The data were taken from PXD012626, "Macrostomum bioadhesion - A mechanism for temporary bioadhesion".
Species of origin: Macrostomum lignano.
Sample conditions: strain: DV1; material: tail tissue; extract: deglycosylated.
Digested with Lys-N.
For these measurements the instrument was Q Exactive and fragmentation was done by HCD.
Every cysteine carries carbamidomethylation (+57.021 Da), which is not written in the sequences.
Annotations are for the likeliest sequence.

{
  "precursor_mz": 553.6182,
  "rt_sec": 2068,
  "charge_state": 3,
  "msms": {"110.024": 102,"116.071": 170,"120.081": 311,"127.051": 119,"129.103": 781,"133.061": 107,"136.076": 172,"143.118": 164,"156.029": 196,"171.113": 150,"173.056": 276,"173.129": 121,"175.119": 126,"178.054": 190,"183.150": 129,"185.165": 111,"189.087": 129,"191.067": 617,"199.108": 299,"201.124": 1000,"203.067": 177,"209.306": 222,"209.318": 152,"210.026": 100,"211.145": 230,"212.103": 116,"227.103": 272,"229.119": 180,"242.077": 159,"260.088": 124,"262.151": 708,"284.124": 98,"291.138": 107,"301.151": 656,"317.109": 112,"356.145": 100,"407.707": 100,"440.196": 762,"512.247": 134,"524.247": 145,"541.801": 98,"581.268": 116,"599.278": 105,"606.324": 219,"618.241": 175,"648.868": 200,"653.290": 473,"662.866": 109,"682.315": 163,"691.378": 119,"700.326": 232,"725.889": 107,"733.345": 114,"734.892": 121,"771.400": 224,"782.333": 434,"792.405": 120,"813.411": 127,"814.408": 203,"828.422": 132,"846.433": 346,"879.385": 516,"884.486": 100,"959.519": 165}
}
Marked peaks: 173.056 y2-H2O+ | 191.067 y2+ | 260.088 y3-H2O+ | 284.124 b3-NH3+ | 291.138 b6-H2O++ | 301.151 b3+ | 317.109 y4-H2O+ | 512.247 b5+ | 541.801 b10++ | 581.268 b6-H2O+ | 599.278 b6+ | 606.324 b11++ | 662.866 b12++ | 682.315 b7-H2O+ | 691.378 b13++ | 700.326 b7+ | 725.889 b14-H2O++ | 733.345 y7+ | 734.892 b14++ | 792.405 b15++ | 813.411 b8+ | 828.422 y8-H2O+ | 846.433 y8+ | 959.519 y9+
Assignment: KGDPNSTIIRELGSDG (99%)
Modified residues: none; Chemical formula: C68H115N21O27; Theoretical neutral mass: 1657.8271 Da; Share of listed intensity explained: 31%; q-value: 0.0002; Measured neutral mass: 1657.833 Da; Residues whose order the peaks leave open: K1-D3, P4-N5